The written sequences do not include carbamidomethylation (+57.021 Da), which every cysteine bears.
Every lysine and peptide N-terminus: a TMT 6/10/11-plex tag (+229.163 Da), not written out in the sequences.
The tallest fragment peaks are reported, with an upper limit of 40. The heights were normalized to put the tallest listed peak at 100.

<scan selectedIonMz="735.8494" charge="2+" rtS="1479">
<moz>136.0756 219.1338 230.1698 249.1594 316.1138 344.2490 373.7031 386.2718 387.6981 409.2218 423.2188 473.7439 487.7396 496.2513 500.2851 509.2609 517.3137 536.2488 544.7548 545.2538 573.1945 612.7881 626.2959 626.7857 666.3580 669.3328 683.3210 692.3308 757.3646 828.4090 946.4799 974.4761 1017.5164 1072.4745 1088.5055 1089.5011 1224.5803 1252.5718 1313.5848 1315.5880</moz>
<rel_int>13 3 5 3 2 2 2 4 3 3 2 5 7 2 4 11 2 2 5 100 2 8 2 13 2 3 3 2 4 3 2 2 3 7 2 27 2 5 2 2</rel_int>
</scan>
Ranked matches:
  RMPCAEDYLS, probability 0.99
Modified residues: only the fixed ones
Intensity explained: 77%
Bond coverage: 7 of 9
Protein match: Albumin (ALB, P02768)
Protein positions: 469-478
Taxon: Homo sapiens
Measured neutral mass: 1469.684 Da
Termini: one end was not made by the enzyme
Stretches of unproven order: P3-A5
Assignments: immonium Y 136.0756, y2 219.1338, whole tag 230.1698, int. AED 316.1138, b1 386.2718, b5^2 423.2188, b6^2 487.7396, b2-NH3 500.2851, b2 517.3137, b7-H2O^2 536.2488, b7^2 545.2538, int. PCAED 573.1945, b8^2 626.7857, b9^2 683.3210, b4-NH3 757.3646, b5-NH3 828.4090, a6 946.4799, b6 974.4761, b7-NH3 1072.4745, b7 1089.5011, b8 1252.5718

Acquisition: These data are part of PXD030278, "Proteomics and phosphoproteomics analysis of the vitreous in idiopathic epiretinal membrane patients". Organism: Homo sapiens. Sample conditions: material: vitreous humor. The digest was prepared with trypsin. MS2 spectra: HCD, acquired on Orbitrap Exploris 480.